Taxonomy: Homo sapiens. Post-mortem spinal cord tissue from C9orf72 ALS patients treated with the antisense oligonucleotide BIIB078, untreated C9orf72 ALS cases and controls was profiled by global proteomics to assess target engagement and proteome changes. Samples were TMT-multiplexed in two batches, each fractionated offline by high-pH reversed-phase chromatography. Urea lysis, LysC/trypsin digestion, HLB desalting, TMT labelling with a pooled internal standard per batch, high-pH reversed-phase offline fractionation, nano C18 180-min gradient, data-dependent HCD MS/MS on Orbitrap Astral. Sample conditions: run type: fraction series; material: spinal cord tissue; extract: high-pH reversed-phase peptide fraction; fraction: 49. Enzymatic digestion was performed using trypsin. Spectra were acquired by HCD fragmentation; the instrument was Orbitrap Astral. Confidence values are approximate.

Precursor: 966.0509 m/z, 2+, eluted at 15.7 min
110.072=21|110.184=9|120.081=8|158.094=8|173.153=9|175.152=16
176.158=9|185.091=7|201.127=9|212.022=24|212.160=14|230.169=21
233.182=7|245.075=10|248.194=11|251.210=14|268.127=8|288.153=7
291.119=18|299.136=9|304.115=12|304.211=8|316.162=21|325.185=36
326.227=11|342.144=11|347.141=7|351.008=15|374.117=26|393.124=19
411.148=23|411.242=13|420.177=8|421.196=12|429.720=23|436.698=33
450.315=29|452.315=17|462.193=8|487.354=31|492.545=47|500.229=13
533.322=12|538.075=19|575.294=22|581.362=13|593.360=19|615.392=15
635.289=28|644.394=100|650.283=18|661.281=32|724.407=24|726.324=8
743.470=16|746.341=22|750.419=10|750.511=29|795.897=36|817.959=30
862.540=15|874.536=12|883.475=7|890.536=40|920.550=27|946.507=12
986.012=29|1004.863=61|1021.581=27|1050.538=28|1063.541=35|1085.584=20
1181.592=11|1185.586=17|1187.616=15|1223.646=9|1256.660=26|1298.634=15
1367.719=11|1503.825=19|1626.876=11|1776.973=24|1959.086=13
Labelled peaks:
immonium F	120.08
a2	487.35
b3	644.39
b4	743.47
y4	750.51
a5	862.54
b5	890.54
b6	1021.58
b7	1181.59
b9	1367.72
Matches:
1) [+304.2071]-PLEVFMC[+57.0215]SVLK[+304.2071] (confidence 99%)
Modifications: a TMTpro tag on the N-terminus, carbamidomethylation on C7 and a TMTpro tag on K11
Chemical formula: C76[13C]14H149N15[15N]4O22S2
Mass error: -2.3 ppm
Bond coverage: 6 of 10
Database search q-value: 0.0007
Source protein: Small COPII coat GTPase SAR1B (SAR1B, Q9Y6B6)
Position in protein: 172-182
Measured neutral mass: 1930.087 Da
Order not fixed by the main ion series: P1-E3, S8-V9, L10-K11